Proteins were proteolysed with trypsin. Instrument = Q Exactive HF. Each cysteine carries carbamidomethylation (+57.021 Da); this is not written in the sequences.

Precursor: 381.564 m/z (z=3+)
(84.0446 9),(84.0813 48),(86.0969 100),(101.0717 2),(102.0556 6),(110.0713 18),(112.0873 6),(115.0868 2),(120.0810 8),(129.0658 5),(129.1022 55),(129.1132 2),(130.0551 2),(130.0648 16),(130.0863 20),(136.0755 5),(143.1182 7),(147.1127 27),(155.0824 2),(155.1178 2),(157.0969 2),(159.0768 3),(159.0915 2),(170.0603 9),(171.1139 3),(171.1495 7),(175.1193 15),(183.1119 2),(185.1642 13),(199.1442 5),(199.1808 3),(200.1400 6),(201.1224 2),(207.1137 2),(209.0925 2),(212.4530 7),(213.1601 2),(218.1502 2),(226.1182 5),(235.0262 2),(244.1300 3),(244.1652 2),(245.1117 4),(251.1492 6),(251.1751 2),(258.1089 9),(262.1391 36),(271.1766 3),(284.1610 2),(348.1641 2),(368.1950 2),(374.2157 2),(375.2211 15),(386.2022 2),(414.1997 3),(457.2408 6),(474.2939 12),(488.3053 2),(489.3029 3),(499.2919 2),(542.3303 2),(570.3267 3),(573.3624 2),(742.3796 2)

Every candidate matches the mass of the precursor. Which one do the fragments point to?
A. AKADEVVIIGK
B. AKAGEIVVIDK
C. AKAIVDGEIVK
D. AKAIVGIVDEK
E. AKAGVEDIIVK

B = AKAGEIVVIDK. b and y ions that find a matching peak: 4 for A, 9 for B, 4 for C, 3 for D and 3 for E.

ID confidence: confident
Annotation:
147.1127	y1
262.1391	y2
375.2211	y3
474.2939	y4
573.3624	y5
200.1400	b2
271.1766	b3
457.2408	b5
570.3267	b6
129.1022	y1-H2O
130.0863	y1-NH3
244.1300	y2-H2O
245.1117	y2-NH3
183.1119	b2-NH3
542.3303	a6
101.0717	int. AG-CO
129.0658	int. AG
171.1495	int. VV-CO
185.1642	int. IV-CO
199.1442	int. VV
213.1601	int. IV
258.1089	int. AGE
386.2022	int. KAGE
84.0446	E-H2O immonium
84.0813	K-NH3 immonium
86.0969	L/I immonium
102.0556	E immonium